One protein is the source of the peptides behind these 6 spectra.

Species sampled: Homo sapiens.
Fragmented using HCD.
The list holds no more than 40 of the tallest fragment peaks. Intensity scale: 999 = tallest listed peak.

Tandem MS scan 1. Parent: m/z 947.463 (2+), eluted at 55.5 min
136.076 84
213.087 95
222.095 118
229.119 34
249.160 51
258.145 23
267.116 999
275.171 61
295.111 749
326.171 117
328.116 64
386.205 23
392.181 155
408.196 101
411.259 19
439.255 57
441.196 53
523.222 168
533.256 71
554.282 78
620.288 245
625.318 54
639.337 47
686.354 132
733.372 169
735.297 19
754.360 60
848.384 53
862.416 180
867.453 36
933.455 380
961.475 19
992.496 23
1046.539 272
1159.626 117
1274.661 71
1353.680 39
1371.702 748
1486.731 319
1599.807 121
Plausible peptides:
- MYIDPDLLAELSEEQK 0.99
Peak identities:
267.116: a2
295.111: b2
1371.702: y12
933.455: y8
1486.731: y13
1046.539: y9
620.288: y5
862.416: y7
733.372: y6
523.222: b4
392.181: internal-YID
686.354: y12++
1599.807: y14
1159.626: y10
326.171: internal-IDP
408.196: b3
213.087: internal-DP
136.076: imm(Y)
533.256: y4
1274.661: y11
328.116: internal-DPD
275.171: y2
439.255: internal-PDLL
848.384: b7
441.196: internal-IDPD
639.337: internal-PDLLAE
1353.680: y12-H2O
229.119: internal-ID
386.205: y3-H2O
258.145: y2-NH3
961.475: b8
735.297: b6

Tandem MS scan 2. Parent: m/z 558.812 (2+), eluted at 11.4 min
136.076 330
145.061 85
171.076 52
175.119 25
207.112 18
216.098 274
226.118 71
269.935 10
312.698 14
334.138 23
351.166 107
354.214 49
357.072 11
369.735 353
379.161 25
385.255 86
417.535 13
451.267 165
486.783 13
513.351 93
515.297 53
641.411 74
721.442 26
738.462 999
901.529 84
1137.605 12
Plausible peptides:
- SGAYPQKPLR 0.99
Peak identities:
738.462: y6
369.735: y6++
136.076: imm(Y)
216.098: b3
451.267: y7++
351.166: a4
513.351: y4
385.255: y3
145.061: b2
901.529: y7
641.411: y5
226.118: internal-PQ
515.297: y9++
354.214: internal-PQK
721.442: y6-NH3
175.119: y1
379.161: b4
312.698: y5-NH3++
486.783: y8++

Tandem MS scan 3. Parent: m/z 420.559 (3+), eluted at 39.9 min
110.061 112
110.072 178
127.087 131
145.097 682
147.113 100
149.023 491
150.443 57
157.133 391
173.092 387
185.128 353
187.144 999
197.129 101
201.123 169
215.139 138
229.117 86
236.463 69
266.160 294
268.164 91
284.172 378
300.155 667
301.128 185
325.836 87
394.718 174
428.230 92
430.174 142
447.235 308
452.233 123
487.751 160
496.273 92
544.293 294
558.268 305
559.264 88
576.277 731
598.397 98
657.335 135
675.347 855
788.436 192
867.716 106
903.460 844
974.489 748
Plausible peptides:
- ATLADLVEYHK 0.99
Peak identities:
187.144: internal-TL-CO
675.347: y5
903.460: y7
974.489: y8
576.277: y4
145.097: a2
300.155: internal-LAD
157.133: internal-LA-CO
173.092: b2
284.172: y2
185.128: internal-LA
447.235: y3
558.268: y4-H2O
544.293: y9++
266.160: y2-H2O
788.436: y6
301.128: internal-YH
110.072: imm(H)
394.718: y6++
201.123: internal-DL-CO
487.751: y8++
430.174: internal-EYH
215.139: internal-TL
657.335: y5-H2O
452.233: y7++
197.129: internal-TL-H2O
147.113: y1
268.164: b3-H2O
229.117: internal-DL

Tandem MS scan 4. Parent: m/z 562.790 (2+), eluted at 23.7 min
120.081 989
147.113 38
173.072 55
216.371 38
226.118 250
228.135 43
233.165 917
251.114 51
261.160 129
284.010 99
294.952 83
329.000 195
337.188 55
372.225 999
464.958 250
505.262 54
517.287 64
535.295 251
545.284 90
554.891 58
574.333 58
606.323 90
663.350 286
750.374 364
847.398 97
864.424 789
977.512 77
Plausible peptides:
- FLNSGAYPQK 0.99
Peak identities:
372.225: y3
120.081: imm(F)
233.165: a2
864.424: y8
750.374: y7
663.350: y6
535.295: y4
226.118: internal-PQ
261.160: b2
847.398: y8-NH3
606.323: y5
977.512: y9
228.135: internal-LN
147.113: y1

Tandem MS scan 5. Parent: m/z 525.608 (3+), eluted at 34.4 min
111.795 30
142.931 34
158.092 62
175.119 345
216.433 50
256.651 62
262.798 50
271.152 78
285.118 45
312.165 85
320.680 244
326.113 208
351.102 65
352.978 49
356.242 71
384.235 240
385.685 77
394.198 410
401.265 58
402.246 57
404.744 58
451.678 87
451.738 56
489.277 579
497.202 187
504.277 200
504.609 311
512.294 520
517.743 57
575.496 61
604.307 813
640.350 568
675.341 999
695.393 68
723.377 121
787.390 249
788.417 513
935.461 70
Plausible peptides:
- RNIQQM(+15.99)LADSINR 0.99
Peak identities:
675.341: y6
604.307: y5
489.277: y4
640.350: b5
512.294: b4
788.417: y7
394.198: b6++
175.119: y1
504.609: parent-CH4SO+++ 13C
787.390: b6
320.680: b5++
384.235: b3
504.277: parent-CH4SO+++
312.165: b5-NH3++
271.152: b2
385.685: b6-NH3++
356.242: a3
935.461: y8
256.651: b4++
158.092: y1-NH3
402.246: y3

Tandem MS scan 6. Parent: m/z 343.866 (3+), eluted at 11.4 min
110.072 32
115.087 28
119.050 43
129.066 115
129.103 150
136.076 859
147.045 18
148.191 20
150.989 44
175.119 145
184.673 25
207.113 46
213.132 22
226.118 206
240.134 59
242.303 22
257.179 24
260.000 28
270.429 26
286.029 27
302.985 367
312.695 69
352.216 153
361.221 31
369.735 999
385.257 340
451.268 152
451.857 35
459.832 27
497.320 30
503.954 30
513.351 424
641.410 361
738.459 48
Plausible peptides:
- GAYPQKPLR 0.99
Peak identities:
369.735: y6++
136.076: imm(Y)
513.351: y4
641.410: y5
385.257: y3
226.118: internal-PQ
451.268: y7++
175.119: y1
129.066: b2
312.695: y5-NH3++
738.459: y6
361.221: y6-NH3++
257.179: y4++

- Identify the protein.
  SH2 domain-containing protein 4A (SH2D4A, Q9H788).

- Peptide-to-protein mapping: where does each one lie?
  MYIDPDLLAELSEEQK (9-24), RNIQQMLADSINR (178-190), FLNSGAYPQK (294-303), SGAYPQKPLR (297-306), GAYPQKPLR (298-306), ATLADLVEYHK (414-424).

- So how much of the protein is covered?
  53 of 454 residues, which is 12%.